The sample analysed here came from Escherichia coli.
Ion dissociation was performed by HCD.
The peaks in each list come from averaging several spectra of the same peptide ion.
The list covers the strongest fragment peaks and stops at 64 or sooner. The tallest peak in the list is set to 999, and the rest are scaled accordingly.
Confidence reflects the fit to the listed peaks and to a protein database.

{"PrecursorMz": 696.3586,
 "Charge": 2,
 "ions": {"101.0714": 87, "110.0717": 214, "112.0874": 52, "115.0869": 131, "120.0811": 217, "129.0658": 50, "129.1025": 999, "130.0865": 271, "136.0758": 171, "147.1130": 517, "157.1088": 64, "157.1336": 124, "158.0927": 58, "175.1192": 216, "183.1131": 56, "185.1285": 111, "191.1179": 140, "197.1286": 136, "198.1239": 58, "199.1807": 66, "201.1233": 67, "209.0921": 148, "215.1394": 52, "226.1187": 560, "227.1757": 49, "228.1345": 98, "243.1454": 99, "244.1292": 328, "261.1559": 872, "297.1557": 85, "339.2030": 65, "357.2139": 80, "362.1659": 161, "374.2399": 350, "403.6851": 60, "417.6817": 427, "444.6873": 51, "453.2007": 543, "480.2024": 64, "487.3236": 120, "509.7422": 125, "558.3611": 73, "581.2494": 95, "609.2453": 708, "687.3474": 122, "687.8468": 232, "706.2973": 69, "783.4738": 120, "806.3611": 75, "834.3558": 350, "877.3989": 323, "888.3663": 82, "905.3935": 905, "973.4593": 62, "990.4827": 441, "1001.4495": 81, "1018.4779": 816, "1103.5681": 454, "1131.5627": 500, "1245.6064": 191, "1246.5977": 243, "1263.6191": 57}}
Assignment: RC[Carbamidomethyl]YEPQALLNK
Confidence: 99%
PTMs: carbamidomethylation on C2
Theoretical neutral mass: 1390.7027 Da
Backbone bonds with an ion: 8 of 10
Protein: 4-alpha-glucanotransferase (malQ, P15977)
Stretches of unproven order: R1-Y3
Peak annotations:
mz,ion
101.0714,imm. Q
112.0874,imm. R-17
129.1025,y(1)-18
130.0865,y(1)-17
136.0758,imm. Y
147.1130,y(1)
157.1336,internal AL-28
185.1285,internal AL
198.1239,internal PQ-28
199.1807,internal LL-28
226.1187,internal PQ
227.1757,internal LL
228.1345,internal LN
243.1454,y(2)-18
244.1292,y(2)-17
261.1559,y(2)
297.1557,internal PQA
357.2139,y(3)-17
374.2399,y(3)
417.6817,b(6)^2
444.6873,b(7)-17^2
453.2007,b(7)^2
480.2024,b(3)
487.3236,y(4)
509.7422,b(8)^2
558.3611,y(5)
581.2494,a(4)
609.2453,b(4)
687.3474,precursor-18^2
687.8468,precursor-17^2
706.2973,b(5)
783.4738,y(7)
806.3611,a(6)
834.3558,b(6)
877.3989,a(7)
888.3663,b(7)-17
905.3935,b(7)
990.4827,a(8)
1001.4495,b(8)-17
1018.4779,b(8)
1103.5681,a(9)
1131.5627,b(9)
1245.6064,b(10)
1246.5977,b(10) 13C